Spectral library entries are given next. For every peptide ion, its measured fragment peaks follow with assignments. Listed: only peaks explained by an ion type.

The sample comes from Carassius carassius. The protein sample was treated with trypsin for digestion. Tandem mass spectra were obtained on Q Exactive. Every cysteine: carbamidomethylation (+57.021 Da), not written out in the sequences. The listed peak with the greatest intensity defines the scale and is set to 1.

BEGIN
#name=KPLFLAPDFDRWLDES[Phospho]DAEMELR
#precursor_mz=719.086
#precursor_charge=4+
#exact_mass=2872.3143
MZ;INTENSITY;label
1714.882;0.550;b14
1050.010;0.339;b18-98(2+)
800.442;0.189;b13(2+)
748.365;0.107;y6
677.331;0.641;y5
670.425;0.489;b6
599.387;0.150;b5
548.283;1.000;y4
486.306;0.088;b4
417.247;0.166;y3
288.203;0.279;y2
274.646;0.111;y4(2+)
211.142;0.061;internal PL
201.086;0.070;internal AE
175.119;0.085;y1
END
Assignment confidence: high